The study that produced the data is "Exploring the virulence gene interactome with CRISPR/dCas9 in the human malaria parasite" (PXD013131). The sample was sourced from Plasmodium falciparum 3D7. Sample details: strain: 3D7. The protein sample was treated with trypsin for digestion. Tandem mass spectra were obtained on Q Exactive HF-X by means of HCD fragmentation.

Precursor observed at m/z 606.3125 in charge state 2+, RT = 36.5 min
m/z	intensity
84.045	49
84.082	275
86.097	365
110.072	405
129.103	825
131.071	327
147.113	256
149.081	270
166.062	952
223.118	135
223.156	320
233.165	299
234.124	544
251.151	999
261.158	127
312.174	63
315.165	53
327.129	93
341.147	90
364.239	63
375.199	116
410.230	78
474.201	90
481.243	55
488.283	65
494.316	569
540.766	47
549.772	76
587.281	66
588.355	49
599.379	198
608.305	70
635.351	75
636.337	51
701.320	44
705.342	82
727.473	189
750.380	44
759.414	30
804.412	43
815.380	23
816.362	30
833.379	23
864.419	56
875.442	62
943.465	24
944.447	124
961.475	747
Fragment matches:
- 84.082: K-NH3 immonium
- 86.097: L/I immonium
- 110.072: H immonium
- 129.103: y1-H2O
- 147.113: y1
- 223.156: a2
- 251.151: b2
- 261.158: y2
- 327.129: int. PND
- 375.199: y3
- 474.201: int. PNDF
- 481.243: y8²⁺
- 488.283: y4
- 540.766: y9-H2O²⁺
- 549.772: y9²⁺
- 587.281: int. PNDFL
- 635.351: y5
- 750.380: y6
- 864.419: y7
- 943.465: y8-H2O
- 944.447: y8-NH3
- 961.475: y8
Best hit: IHPNDFLNNK
Assignment confidence: 0.99
Molecular formula: C54H82N16O16
Bonds covered: 9 of 9
Protein match: High molecular weight rhoptry protein 2 (RhopH2, C0H571)
Position in protein: 1159-1168
Organism: Plasmodium falciparum
Precursor neutral mass: 1210.610 Da